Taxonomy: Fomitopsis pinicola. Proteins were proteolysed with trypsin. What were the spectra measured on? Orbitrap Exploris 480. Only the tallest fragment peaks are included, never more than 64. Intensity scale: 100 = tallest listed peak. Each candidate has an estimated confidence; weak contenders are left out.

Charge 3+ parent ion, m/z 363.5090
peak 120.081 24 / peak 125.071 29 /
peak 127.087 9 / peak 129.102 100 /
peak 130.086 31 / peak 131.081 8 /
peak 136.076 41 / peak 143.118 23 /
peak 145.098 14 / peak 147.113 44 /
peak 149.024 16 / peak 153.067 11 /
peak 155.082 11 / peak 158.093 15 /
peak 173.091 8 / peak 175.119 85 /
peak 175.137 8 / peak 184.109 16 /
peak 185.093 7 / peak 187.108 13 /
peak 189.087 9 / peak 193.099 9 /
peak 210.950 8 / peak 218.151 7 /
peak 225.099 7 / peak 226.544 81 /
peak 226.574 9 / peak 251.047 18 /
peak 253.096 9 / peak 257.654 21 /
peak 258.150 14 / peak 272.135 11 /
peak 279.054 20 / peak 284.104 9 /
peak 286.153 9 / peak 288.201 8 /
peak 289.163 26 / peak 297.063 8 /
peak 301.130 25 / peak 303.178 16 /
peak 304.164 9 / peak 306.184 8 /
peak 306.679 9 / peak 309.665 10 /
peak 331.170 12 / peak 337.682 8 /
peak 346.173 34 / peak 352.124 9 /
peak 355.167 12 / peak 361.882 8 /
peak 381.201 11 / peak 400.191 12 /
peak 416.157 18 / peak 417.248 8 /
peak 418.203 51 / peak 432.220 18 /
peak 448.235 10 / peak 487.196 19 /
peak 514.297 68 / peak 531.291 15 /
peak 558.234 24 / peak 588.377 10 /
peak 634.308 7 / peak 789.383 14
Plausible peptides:
1. YHDAALENR, 0.99
Modifications: none
Precursor error: +0.5 ppm
Backbone bonds with an ion: 7 of 8
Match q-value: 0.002
Observed mass: 1087.505 Da
Residues the ladder does not order: Y1-H2
Matched peaks: imm. Y (136.076) | y1-17 (158.093) | y1 (175.119) | y2-17 (272.135) | y2 (289.163) | b2 (301.130) | y3-18 (400.191) | b3 (416.157) | y3 (418.203) | b4 (487.196) | y4 (531.291) | b5 (558.234)